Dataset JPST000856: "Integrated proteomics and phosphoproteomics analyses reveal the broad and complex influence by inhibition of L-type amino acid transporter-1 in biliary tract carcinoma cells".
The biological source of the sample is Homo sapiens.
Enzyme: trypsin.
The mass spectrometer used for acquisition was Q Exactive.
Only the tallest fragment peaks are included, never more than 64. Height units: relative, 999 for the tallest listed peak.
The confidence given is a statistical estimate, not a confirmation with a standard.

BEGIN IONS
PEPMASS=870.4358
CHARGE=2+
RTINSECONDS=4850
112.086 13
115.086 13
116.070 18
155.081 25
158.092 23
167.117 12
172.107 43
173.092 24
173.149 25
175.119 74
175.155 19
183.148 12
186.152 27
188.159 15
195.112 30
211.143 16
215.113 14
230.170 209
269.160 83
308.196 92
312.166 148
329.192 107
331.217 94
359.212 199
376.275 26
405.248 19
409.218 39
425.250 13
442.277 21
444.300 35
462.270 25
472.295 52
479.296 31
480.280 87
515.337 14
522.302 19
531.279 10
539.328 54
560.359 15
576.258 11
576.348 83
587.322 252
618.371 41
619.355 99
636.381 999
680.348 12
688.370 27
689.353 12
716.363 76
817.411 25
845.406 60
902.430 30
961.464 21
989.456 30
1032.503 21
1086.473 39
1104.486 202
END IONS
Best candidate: [TMT6plex]-ELDEEGSDPPLPGR
Estimated probability: 99%
PTMs: a TMT 6/10/11-plex tag on the N-terminus; Formula: C71[13C]4H119N18[15N]O28; Protein: Protein cholesin (CHLSN, Q9BRJ6); Location: 169-182; Measured neutral mass: 1738.857 Da
Fragment matches: 112.09 imm. R-17, 155.08 PG internal, 158.09 y1-17, 167.12 PP-28 internal, 175.12 y1, 183.15 PL-28 internal, 195.11 PP internal, 211.14 PL internal, 215.11 y2-17, 230.17 whole tag, 308.20 PPL internal, 312.17 y3-17, 329.19 y3, 331.22 a1, 359.21 b1, 405.25 PPLP internal, 425.25 y4-17, 442.28 y4, 444.30 a2, 462.27 PPLPG internal, 472.30 b2, 522.30 y5-17, 539.33 y5, 587.32 b3, 619.36 y6-17, 636.38 y6, 688.37 a4, 716.36 b4, 817.41 a5, 845.41 b5, 902.43 b6, 961.46 a7, 989.46 b7, 1086.47 b8-18, 1104.49 b8